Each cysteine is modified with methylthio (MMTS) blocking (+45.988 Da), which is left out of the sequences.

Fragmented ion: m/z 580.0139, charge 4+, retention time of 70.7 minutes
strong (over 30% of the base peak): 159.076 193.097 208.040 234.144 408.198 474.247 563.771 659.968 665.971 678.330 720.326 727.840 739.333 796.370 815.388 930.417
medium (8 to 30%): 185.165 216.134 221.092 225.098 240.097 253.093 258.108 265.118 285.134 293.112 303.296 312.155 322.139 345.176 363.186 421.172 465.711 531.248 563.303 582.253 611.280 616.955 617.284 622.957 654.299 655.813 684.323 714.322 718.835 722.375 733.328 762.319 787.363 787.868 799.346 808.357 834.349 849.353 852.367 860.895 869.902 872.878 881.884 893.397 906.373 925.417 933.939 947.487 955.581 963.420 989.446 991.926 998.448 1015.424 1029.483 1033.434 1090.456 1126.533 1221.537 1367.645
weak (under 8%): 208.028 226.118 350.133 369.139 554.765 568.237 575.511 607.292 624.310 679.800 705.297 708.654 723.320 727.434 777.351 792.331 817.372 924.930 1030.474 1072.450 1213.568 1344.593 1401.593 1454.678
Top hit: TGYEQFHSGPSPVDHDSLESK (99%)
Modified residues: none
Monoisotopic mass: 2316.0295 Da
Precursor mass error: -1.3 ppm
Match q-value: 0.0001
Protein: Nuclear receptor corepressor 1 (Ncor1, Q5RIM6)
Protein positions: 88-108
Taxon: Mus musculus
Observed mass: 2316.026 Da
Stretches of unproven order: S17-L18, S20-K21
Fragment annotation: y2 234.144, y20^3 739.333, b2 159.076, y8 930.417, y19^3 720.326, y18^3 665.971, y10^2 563.771, y14^2 727.840, int. GY-28 193.097, y15^2 796.370, y7 815.388, y7^2 408.198, y6 678.330, y5 563.303, y10 1126.533, y13^2 684.323, y16^2 869.902, int. YE-28 265.118, y8^2 465.711, int. YE 293.112, int. GY 221.092, y15^3 531.248, int. PVD 312.155, y9 1029.483, int. EQ 258.108, int. FH 285.134, y12^2 655.813, y18^2 998.448, int. EQ-18 240.097, y17-17^2 925.417, int. HS 225.098, b3 322.139, y17^2 933.939, y3 363.186, y17^3 622.957, y2-18 216.134, y13 1367.645, y15-18^2 iso1 787.868, y3-18 345.176, int. YEQ 421.172, y15-18^2 787.363, y18-18^2 989.446, y14-18^2 718.835, y16-18^2 860.895, int. DH 253.093, y11 1213.568, y17-18^2 924.930, y14 1454.678, y11^2 607.292, int. GYE 350.133, int. YEQF 568.237, precursor-18^4 575.511, y10-18^2 554.765

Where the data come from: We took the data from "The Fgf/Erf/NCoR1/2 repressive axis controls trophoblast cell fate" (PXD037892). Taxon: Mus musculus. Digestion: trypsin. The data were collected using HCD fragmentation.